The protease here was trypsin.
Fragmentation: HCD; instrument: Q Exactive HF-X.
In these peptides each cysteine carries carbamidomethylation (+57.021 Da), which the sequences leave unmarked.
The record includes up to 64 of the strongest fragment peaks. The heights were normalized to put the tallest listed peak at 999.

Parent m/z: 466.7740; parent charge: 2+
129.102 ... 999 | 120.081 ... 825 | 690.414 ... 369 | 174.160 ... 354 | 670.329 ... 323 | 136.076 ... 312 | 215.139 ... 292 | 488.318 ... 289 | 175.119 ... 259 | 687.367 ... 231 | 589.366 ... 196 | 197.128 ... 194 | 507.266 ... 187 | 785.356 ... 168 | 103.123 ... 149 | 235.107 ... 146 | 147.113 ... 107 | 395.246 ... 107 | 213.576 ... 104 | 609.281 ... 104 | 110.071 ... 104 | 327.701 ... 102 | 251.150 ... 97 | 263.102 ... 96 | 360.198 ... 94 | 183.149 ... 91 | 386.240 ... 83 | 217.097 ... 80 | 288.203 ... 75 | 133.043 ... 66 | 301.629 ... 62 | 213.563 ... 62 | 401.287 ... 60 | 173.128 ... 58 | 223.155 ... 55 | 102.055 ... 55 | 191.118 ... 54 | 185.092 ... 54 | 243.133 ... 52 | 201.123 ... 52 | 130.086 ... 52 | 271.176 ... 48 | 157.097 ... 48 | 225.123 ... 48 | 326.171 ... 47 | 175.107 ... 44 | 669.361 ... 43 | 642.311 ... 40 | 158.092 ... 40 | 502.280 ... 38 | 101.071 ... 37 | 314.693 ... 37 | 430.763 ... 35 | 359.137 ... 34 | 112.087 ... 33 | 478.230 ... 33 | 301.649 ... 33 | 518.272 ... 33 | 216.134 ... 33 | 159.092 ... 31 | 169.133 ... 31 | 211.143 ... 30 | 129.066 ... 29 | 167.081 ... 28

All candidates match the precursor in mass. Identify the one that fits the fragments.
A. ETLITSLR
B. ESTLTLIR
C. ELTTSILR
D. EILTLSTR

The answer is C. b and y ions that find a matching peak: 3 for A, 3 for B, 7 for C and 3 for D.

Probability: 99%
Annotation: 102.055 = a1, 112.087 = imm(R-NH3), 158.092 = y1-NH3, 175.119 = y1, 215.139 = a2, 225.123 = b2-H2O, 243.133 = b2, 271.176 = y2-NH3, 288.203 = y2, 326.171 = b3-H2O, 401.287 = y3, 488.318 = y4, 589.366 = y5, 690.414 = y6